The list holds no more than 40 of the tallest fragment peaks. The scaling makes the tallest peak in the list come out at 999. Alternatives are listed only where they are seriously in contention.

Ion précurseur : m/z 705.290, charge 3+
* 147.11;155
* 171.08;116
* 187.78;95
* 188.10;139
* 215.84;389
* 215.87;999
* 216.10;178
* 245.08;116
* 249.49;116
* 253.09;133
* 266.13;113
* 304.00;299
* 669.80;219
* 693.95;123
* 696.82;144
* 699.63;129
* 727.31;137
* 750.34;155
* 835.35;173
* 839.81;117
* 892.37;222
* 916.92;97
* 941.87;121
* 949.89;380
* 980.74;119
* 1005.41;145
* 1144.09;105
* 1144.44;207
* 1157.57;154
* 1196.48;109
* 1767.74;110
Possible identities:
* NTDNSEDSRTEDSC[Carbamidomethyl]NLEK | 90%
PTMs: carbamidomethylation on C14 | Chemical formula: C79H128N26O40S | Share of listed intensity explained: 30% | Bond coverage: 7 of 17 | Source protein: Protein polybromo-1 (PBRM1, A0A3Q1LHD2) | Protein positions: 1126-1143 | Precursor neutral mass: 2112.848 Da | Order taken from the database: N1-T2, S5-E6, S8-D12, S13-E17
What each peak is: 147.11 -> y1; 188.10 -> a2; 216.10 -> b2; 669.80 -> y11++; 727.31 -> y12++; 750.34 -> y6; 835.35 -> y14++; 892.37 -> y15++; 949.89 -> y16++

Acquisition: The sample derives from Bos taurus. Experimental condition: material: testes parenchyma. Proteolysis was carried out with trypsin. Recorded with HCD fragmentation (instrument: Q Exactive).